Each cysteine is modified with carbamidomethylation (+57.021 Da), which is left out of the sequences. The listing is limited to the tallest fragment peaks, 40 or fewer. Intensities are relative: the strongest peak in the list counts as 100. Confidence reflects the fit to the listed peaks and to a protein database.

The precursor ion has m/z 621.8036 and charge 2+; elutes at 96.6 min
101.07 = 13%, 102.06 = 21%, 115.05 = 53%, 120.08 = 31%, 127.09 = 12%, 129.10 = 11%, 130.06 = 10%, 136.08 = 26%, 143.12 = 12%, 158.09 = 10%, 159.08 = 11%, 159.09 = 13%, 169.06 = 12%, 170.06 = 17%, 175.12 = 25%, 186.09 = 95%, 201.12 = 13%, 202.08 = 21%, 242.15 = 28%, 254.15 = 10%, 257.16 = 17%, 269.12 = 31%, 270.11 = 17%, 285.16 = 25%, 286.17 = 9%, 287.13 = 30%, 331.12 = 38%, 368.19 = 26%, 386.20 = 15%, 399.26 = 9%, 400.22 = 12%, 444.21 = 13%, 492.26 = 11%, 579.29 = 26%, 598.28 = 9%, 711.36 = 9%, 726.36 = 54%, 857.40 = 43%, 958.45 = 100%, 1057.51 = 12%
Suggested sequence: (+43.01)-AAVTMFSSVMR
P(correct): 0.99
PTMs: carbamylation on the N-terminus; Elemental formula: C52H87N15O16S2; Theoretical neutral mass: 1241.5897 Da; Mass error: +2.4 ppm; Matched intensity: 58%; Cleavages seen: 8 of 10; From protein: 17-beta-hydroxysteroid dehydrogenase type 2 (HSD17B2, P37059); Residues: 237-247; Observed mass: 1241.593 Da
Ions assigned: 175.12 is y1, 492.26 is y4, 579.29 is y5, 726.36 is y6, 857.40 is y7, 958.45 is y8, 1057.51 is y9, 115.05 is b1, 186.09 is b2, 285.16 is b3, 386.20 is b4, 368.19 is b4-H2O, 158.09 is a2, 257.16 is a3, 201.12 is int VT, 120.08 is imm(F)

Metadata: The sample was prepared from Homo sapiens. Experimental condition: material: liver tissue; method: LC-MS/MS, Q Exactive HF. Protein cleavage by trypsin. Fragmented using HCD.